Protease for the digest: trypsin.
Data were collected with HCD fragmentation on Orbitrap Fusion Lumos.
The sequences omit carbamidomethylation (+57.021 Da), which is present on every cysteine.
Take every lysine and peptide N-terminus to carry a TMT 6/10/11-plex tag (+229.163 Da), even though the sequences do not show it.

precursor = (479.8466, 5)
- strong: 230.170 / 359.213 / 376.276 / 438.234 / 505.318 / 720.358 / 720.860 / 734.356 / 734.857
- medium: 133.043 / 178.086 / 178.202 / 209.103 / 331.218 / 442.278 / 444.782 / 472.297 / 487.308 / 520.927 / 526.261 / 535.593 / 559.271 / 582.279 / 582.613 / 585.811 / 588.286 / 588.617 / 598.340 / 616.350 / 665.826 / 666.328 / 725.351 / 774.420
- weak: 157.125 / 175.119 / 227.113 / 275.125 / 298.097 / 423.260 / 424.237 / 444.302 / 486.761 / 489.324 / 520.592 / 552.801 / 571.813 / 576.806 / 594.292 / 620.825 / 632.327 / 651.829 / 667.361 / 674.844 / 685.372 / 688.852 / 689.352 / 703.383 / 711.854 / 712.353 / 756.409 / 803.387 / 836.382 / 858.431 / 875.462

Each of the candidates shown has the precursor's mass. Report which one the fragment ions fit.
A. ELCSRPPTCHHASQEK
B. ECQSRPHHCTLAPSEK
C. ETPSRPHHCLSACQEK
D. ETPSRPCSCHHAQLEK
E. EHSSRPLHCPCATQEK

A: ELCSRPPTCHHASQEK.

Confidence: 0.99
Peak annotations: 133.043 [immonium C(cam)], 209.103 [internal HA], 230.170 [intact tag], 275.125 [internal HH], 298.097 [internal CH], 331.218 [a(1)], 359.213 [b(1)], 376.276 [y(1)], 438.234 [b(5)^2], 444.302 [a(2)], 472.297 [b(2)], 486.761 [b(6)^2], 487.308 [y(2)-H2O], 505.318 [y(2)], 535.593 [b(11)^3], 559.271 [b(12)^3], 576.806 [b(8)-H2O^2], 585.811 [b(8)^2], 588.286 [b(13)^3], 588.617 [b(13)^3+i], 616.350 [y(3)-NH3], 632.327 [b(3)], 665.826 [b(9)^2], 666.328 [b(9)^2+i], 703.383 [y(4)-NH3], 712.353 [y(10)^2], 725.351 [b(10)-H2O^2], 734.356 [b(10)^2], 734.857 [b(10)^2+i], 774.420 [y(5)-NH3], 858.431 [b(5)-NH3], 875.462 [b(5)]